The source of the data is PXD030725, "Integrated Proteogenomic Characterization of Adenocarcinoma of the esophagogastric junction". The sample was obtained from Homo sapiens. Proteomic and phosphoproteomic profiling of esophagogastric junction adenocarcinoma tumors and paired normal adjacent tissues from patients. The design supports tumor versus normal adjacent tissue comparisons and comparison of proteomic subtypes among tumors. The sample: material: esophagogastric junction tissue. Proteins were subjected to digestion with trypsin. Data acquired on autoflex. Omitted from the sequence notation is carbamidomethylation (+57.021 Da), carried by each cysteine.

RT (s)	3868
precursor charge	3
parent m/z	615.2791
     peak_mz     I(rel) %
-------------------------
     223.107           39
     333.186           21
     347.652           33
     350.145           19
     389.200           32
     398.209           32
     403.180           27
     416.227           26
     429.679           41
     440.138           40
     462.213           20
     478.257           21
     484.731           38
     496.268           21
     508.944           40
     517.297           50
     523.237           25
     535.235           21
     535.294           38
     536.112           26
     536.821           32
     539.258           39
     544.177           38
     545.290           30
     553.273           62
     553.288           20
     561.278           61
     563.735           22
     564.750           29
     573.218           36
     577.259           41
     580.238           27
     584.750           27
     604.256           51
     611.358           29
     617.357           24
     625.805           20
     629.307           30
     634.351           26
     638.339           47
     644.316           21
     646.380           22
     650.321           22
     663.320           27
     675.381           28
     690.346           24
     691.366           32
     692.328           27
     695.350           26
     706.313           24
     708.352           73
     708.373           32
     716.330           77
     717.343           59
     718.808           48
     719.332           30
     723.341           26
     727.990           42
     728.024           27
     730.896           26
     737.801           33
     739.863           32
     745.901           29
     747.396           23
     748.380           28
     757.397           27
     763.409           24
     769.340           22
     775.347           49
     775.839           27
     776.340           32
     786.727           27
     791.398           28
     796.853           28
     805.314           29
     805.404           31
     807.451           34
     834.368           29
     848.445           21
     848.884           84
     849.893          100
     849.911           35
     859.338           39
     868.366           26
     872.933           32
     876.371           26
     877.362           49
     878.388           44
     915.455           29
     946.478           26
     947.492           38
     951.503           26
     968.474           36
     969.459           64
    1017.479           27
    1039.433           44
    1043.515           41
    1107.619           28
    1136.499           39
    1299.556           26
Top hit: FFIHYPYCYGYWK
Match confidence: 0.99
Modifications: only the fixed ones | Calculated monoisotopic mass: 1842.8228 Da | Precursor mass error: -4.0 ppm | Intensity explained: 25% | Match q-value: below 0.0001 | Taxon: Homo sapiens
What each peak is:
| m/z | ion |
|---|---|
| 333.186 | y2+ |
| 553.273 | y4+ |
| 716.330 | y5+ |
| 876.371 | y6+ |
| 1039.433 | y7+ |
| 1136.499 | y8+ |
| 1299.556 | y9+ |
| 718.808 | y10++ |
| 775.347 | y11++ |
| 848.884 | y12++ |
| 545.290 | b4+ |
| 708.352 | b5+ |
| 805.404 | b6+ |
| 968.474 | b7+ |
| 484.731 | b7++ |
| 564.750 | b8++ |
| 859.338 | y6-NH3+ |
| 690.346 | b5-H2O+ |
| 561.278 | FIHY internal |